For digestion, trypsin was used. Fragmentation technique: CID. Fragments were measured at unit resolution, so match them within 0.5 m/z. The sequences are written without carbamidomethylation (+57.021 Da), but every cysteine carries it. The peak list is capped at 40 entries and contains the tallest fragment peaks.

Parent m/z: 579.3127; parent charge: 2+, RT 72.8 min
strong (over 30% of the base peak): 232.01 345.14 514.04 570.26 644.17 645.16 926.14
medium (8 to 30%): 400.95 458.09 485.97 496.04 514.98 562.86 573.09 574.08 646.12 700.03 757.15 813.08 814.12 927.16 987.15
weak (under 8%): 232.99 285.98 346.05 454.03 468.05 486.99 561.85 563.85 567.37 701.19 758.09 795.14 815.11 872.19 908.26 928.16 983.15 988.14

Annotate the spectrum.
mz,ion
232.01,y2 +GR
345.14,y3 +L
458.09,y4 +L
573.09,y5 +D
644.17,y6 +A
757.15,y7 +I
872.19,y8 +D
987.15,y9 +D
285.98,b3 +GLD
400.95,b4 +D
514.04,b5 +I
700.03,b7 +AD
813.08,b8 +L
926.14,b9 +L
983.15,b10 +G
496.04,b5-H2O
795.14,b8-H2O
908.26,b9-H2O
570.26,precursor-H2O 2+
514.98,b5 isotope
574.08,y5 isotope
645.16,y6 isotope
701.19,b7 isotope
758.09,y7 isotope
814.12,b8 isotope
927.16,b9 isotope
988.14,y9 isotope

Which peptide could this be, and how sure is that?
GLDDIADLLGR
Estimated probability: 0.99

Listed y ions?
y2, y3, y4, y5, y6, y7, y8 and y9.

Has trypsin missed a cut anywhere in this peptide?
No missed sites.